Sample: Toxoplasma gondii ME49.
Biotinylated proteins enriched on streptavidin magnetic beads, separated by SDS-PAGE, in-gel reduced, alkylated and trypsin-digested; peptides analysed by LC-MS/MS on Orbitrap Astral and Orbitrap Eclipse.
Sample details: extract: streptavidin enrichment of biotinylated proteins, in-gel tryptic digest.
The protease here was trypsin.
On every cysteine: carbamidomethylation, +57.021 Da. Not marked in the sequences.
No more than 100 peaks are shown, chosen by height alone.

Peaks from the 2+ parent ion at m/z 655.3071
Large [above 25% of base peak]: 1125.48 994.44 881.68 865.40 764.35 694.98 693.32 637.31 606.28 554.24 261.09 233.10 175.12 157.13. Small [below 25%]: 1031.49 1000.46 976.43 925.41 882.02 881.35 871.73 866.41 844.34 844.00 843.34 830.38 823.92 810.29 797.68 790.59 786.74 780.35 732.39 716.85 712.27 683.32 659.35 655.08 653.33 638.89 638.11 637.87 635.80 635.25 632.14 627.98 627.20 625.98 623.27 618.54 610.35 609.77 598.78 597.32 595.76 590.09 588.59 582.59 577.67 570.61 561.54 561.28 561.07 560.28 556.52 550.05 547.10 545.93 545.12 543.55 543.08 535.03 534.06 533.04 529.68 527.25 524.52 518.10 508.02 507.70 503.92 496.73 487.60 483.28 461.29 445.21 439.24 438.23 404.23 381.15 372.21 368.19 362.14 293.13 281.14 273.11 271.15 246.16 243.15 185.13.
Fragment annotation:
| m/z | ion |
|---|---|
| 157.13 | a2 |
| 175.12 | y1 |
| 185.13 | b2 |
| 362.14 | internal MET |
| 404.23 | y3 |
| 445.21 | b4 |
| 554.24 | y10-H2O²⁺ |
| 606.28 | y5 |
| 693.32 | y6 |
| 764.35 | y7 |
| 865.40 | y8 |
| 976.43 | y9-H2O |
| 994.44 | y9 |
| 1125.48 | y10 |
Rank 1: AIMETASSDTQR (confident, 99%)
PTMs: none; Calculated monoisotopic mass: 1308.5980 Da; Precursor mass error: +1.3 ppm; Cleavages seen: 8 of 11; Protein match: Myosin G (TGME49_314780, A0A125YV37); Precursor neutral mass: 1308.600 Da; Stretches of unproven order: A1-I2, S8-D9, T10-Q11